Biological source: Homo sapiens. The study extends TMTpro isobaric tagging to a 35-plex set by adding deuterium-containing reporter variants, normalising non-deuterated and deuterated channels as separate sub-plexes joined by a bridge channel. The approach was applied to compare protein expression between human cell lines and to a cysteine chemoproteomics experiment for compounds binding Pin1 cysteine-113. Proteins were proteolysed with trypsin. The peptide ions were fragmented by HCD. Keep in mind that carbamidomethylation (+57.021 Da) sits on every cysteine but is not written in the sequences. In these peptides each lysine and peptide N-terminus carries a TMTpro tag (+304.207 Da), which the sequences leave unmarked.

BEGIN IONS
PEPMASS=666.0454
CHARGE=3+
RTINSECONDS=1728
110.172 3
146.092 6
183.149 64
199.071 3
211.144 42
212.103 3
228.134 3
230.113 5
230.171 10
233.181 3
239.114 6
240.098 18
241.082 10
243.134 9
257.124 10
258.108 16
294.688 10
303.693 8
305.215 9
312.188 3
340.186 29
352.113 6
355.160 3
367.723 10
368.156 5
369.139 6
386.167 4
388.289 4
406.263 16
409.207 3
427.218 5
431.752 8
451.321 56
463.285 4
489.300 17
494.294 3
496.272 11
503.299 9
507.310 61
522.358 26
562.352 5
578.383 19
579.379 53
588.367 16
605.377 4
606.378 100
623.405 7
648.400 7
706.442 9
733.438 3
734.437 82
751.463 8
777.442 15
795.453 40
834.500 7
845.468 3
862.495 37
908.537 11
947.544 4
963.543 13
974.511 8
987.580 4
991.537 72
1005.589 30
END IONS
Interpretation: TTVQQEPLESGAK
Confidence: 0.99
Runners-up: none found
Mods: only the fixed ones
Calculated monoisotopic mass: 1995.1134 Da
Precursor error: +0.5 ppm
Bonds covered: 11 of 12
Species: Homo sapiens
Precursor neutral mass: 1995.114 Da
Explained peaks:
mz,ion
183.15,internal PL-CO
211.14,internal PL
228.13,internal VQ
230.11,internal QE-CO
240.10,internal QE-H2O
243.13,internal LE
257.12,internal QQ
258.11,internal QE
305.22,whole tag
340.19,internal EPL
355.16,internal QEP
368.16,internal QQE-H2O
386.17,internal QQE
406.26,b1
427.22,internal PLES
451.32,y1
489.30,b2-H2O
494.29,y7-H2O 2+
503.30,y7 2+
507.31,b2
522.36,y2
562.35,y3-NH3
578.38,a3
579.38,y3
588.37,b3-H2O
606.38,b3
648.40,y4-H2O
706.44,a4
734.44,b4
777.44,y5-H2O
795.45,y5
834.50,a5
845.47,b5-NH3
862.50,b5
908.54,y6
963.54,a6
974.51,b6-NH3
987.58,y7-H2O
991.54,b6
1005.59,y7